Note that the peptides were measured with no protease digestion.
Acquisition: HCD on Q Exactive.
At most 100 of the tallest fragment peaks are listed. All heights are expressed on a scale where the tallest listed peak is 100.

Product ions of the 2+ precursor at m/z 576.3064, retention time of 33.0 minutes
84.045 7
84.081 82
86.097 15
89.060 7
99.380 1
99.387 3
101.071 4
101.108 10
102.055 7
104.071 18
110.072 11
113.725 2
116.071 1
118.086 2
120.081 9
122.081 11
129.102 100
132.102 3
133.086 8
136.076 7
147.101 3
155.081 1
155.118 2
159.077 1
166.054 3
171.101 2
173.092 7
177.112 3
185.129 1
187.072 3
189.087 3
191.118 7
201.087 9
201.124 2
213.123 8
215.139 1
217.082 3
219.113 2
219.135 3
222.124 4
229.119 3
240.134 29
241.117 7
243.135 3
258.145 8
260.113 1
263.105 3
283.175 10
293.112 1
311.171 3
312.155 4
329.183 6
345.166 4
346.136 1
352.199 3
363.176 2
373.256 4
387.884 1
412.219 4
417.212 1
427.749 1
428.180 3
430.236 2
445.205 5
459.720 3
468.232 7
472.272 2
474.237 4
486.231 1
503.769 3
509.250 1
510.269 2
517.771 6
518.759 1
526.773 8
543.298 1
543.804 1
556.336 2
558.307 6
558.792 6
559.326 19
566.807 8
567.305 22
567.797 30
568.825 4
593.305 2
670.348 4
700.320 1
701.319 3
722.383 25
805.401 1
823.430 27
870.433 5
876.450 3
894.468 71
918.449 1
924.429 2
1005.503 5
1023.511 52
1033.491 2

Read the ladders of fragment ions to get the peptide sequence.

The neutral mass is 1150.598 Da for the 2+ precursor at m/z 576.3064.

From a start of water plus a proton (19.018), the y ions read from the C-terminal end:
y1 118.086: +99.068 = V
y3 373.256: +255.170 = a gap (could be R + V, in either order)
y 559.326: +186.070 = a gap (could be W, or A + D, or E + G, in either order)
y 722.383: +163.057 = Y
y 823.430: +101.047 = T
y 894.468: +71.038 = A
y 1023.511: +129.043 = E
The whole peptide (MH+) lies 128.09 above the last y ion, matching K

b series read N-terminus first; origin at a proton (1.007):
b2 258.145: +257.138 = a gap (could be E + K, or R + T, in either order)
b3 329.183: +71.038 = A

Putting the steps together: KEATY<gap 186.070><gap 255.170>V. This is not a full sequence.

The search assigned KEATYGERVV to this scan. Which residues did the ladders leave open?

GE weighs 186.064, for the gap of 186.070.
RV weighs 255.170, for the gap of 255.170.
Calculated mass 1150.598 Da; observed 1150.598 Da.

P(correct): 99%
Peak labels:
  118.086 y1 +V
  373.256 y3 +RV
  559.326 y5 +GE
  722.383 y6 +Y
  823.430 y7 +T
  412.219 y7²⁺
  894.468 y8 +A
  1023.511 y9 +E
  258.145 b2 +KE
  329.183 b3 +A
  468.232 b8²⁺
  517.771 b9²⁺ +V
  876.450 y8-H2O
  1005.503 y9-H2O
  240.134 b2-H2O
  241.117 b2-NH3
  311.171 b3-H2O
  312.155 b3-NH3
  459.720 b8-NH3²⁺
  509.250 b9-NH3²⁺
  101.108 a1
  567.305 precursor-H2O²⁺
  567.797 precursor-NH3²⁺
  155.081 internal-AT-H2O
  159.077 internal-GE-CO
  173.092 internal-AT
  187.072 internal-GE
  201.087 internal-EA
  84.045 immonium E-H2O
  84.081 immonium K-NH3
  102.055 immonium E
  136.076 immonium Y